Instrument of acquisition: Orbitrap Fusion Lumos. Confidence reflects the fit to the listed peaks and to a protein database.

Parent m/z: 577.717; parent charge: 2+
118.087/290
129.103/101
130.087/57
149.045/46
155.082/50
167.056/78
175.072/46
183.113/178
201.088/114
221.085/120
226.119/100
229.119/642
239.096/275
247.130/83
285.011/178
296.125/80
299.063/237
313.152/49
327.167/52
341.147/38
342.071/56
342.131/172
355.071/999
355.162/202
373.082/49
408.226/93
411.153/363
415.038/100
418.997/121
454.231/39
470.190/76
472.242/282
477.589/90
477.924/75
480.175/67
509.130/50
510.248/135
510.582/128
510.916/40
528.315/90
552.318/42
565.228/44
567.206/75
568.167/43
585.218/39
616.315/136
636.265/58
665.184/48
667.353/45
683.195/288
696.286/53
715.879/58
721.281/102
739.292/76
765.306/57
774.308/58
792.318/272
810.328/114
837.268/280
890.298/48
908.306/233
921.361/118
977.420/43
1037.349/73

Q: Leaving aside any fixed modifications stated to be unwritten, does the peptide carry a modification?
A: Yes, report phosphorylation on S3.

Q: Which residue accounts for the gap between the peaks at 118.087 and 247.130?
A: Gap of 129.043 observed, consistent with residue mass 129.043 for glutamate (E).

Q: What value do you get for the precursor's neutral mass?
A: The value is 1153.419 Da, the product of (m/z − 1.00728) and 2.

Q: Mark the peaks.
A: 118.087 -> y1; 247.130 -> y2; 472.242 -> y5; 175.072 -> b2; 342.071 -> b3; 568.167 -> b5; 683.195 -> b6; 837.268 -> b8; 908.306 -> b9; 1037.349 -> b10; 229.119 -> y2-H2O; 454.231 -> y5-H2O; 341.147 -> b4-H3PO4; 470.190 -> b5-H3PO4; 585.218 -> b6-H3PO4; 665.184 -> b6-H2O; 739.292 -> b8-H3PO4; 810.328 -> b9-H3PO4; 890.298 -> b9-H2O; 226.119 -> internal-PGA; 342.131 -> internal-PED; 355.162 -> internal-PGAE; 509.130 -> internal-S[Phospho]PED

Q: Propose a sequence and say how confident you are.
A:
* SSS[Phospho]PEDPGAEV, probability 90%

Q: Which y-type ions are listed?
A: y1, y2 and y5.

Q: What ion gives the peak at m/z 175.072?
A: That peak, m/z 175.072, is b2: the first 2 residues (SS), charge 1+.